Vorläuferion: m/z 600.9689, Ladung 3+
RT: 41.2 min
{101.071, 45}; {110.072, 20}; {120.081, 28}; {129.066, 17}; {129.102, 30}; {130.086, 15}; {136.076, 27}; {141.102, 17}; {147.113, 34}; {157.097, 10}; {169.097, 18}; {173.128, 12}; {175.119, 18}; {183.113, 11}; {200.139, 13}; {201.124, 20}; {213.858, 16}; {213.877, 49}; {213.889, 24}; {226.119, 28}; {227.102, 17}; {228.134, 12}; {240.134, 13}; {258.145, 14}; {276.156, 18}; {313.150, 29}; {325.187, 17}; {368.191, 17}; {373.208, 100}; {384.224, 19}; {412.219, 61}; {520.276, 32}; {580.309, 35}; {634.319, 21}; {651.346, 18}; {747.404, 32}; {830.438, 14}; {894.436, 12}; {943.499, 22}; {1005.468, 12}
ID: SPQVPAAQQM[Oxidation]LNFPEK
Estimated probability: 99%
Modifications: oxidation on M10
Precursor mass error: -1.5 ppm
Bonds covered: 11 of 15
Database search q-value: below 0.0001
Peak identities:
imm. Q 101.071
imm. F 120.081
y1-H2O 129.102
y1-NH3 130.086
internal-PA-CO 141.102
y1 147.113
a2 157.097
internal-PA 169.097
internal-QV-CO 200.139
internal-PQ 226.119
internal-PE 227.102
internal-QV 228.134
internal-PAA 240.134
y2-H2O 258.145
y2 276.156
b3 313.150
internal-PQV 325.187
internal-PAAQ 368.191
y3 373.208
a4 384.224
b4 412.219
y4 520.276
b6 580.309
y5 634.319
b7 651.346
y6 747.404
y7-CH4SO 830.438
y7 894.436
y8-NH3 1005.468

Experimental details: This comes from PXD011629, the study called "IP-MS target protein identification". The sample: material: SDS-PAGE gel band of immunoprecipitate; treatment: immunoprecipitation with monoclonal antibody; extract: antibody pull-down, in-gel digest. Protein digestion was performed with trypsin. Fragmentation mode: HCD.